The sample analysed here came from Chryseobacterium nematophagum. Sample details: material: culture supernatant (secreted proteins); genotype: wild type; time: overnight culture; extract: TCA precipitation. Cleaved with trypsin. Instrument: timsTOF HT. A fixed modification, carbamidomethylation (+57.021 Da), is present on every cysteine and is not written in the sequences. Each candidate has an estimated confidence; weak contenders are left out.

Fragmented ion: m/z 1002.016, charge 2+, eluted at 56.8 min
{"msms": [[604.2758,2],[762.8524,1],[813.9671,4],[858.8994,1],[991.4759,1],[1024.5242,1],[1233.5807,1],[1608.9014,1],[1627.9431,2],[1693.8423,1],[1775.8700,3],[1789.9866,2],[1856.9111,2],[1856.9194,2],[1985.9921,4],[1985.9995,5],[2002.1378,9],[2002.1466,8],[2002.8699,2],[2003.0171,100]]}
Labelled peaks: 604.2758 [y4], 1233.5807 [y10], 1775.8700 [y15], 1693.8423 [b15], 1856.9111 [b16 +Y], 2003.0171 [precursor]
Candidate peptides:
#1 KVTVDINGKVETDMYYK (90%)
Molecular formula: C89H143N21O29S
Monoisotopic mass: 2002.0081 Da
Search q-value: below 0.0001
Source protein: DUF4403 family protein (D1632_02545, A0A3M7LI18)
Stretches of unproven order: K1-V2, T3-N7, G8-D13, M14-Y15